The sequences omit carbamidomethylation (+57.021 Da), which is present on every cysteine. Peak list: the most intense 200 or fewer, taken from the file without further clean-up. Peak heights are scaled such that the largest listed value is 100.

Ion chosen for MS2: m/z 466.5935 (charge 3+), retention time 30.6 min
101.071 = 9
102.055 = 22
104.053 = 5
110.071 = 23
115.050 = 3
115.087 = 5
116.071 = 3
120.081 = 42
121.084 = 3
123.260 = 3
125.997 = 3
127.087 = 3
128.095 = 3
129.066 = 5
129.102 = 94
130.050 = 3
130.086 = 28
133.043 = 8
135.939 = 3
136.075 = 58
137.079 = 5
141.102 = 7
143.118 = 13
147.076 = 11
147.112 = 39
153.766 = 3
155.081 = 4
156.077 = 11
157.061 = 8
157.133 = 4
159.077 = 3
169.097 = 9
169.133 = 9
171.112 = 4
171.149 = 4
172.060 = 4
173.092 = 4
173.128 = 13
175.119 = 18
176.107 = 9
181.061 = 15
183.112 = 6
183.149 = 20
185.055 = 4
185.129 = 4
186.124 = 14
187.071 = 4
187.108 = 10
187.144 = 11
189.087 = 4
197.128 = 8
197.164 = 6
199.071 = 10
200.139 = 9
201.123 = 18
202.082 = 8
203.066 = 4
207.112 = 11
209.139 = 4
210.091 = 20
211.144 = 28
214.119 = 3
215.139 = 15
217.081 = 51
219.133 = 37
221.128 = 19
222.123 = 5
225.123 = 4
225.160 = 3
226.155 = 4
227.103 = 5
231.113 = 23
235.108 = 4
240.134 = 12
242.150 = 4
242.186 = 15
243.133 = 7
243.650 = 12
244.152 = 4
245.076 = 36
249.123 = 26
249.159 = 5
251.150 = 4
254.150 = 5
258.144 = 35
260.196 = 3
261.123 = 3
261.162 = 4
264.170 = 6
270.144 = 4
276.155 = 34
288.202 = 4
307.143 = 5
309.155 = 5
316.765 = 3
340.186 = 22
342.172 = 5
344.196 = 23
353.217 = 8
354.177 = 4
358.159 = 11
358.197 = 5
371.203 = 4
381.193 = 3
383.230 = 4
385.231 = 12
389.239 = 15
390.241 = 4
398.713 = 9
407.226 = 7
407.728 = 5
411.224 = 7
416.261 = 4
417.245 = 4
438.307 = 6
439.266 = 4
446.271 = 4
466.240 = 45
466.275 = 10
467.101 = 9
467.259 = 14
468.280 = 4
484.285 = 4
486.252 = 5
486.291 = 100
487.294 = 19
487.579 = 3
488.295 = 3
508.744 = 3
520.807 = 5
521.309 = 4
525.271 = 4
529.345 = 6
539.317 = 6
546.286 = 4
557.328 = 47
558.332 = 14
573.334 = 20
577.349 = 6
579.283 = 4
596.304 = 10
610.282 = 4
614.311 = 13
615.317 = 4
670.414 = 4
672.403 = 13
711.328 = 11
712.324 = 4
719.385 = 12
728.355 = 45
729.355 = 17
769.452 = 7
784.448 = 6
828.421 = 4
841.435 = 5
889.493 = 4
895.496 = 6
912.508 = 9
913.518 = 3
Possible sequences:
* DELKQNIAPLEK (prob. 99%)
Modified residues: none; Chemical formula: C61H104N16O21; Precursor error: +1.8 ppm; Matched intensity: 43%; Bonds covered: 10 of 11; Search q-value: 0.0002; From protein: Major antigen-like (LOC116302485, A0A6P8ILG1); Location: 475-486; Observed mass: 1396.759 Da; Residues whose order the peaks leave open: D1-E2
Peak assignments:
147.11	y1
276.16	y2
389.24	y3
486.29	y4
243.65	y4²⁺
557.33	y5
670.41	y6
784.45	y7
912.51	y8
520.81	y9²⁺
577.35	y10²⁺
245.08	b2
358.16	b3
486.25	b4
614.31	b5
728.36	b6
841.44	b7
129.10	y1-H2O
130.09	y1-NH3
258.14	y2-H2O
468.28	y4-H2O
539.32	y5-H2O
895.50	y8-NH3
596.30	b5-H2O
711.33	b6-NH3
217.08	a2
340.19	PLE internal
371.20	KQN internal
411.22	APLE internal
484.29	LKQN internal
101.07	immonium Q
102.06	immonium E
244.15	y4²⁺ 13C
390.24	y3 13C
487.29	y4 13C
488.30	y4 13C2
521.31	y9²⁺ 13C
558.33	y5 13C
615.32	b5 13C
729.36	b6 13C
913.52	y8 13C

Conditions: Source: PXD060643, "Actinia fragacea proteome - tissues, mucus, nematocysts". The analysed material came from Actinia fragacea. Conditions of this sample: extract: SDT buffer protein extract, trypsin digest. The proteins underwent trypsin digestion. The instrument in this experiment was Q Exactive HF.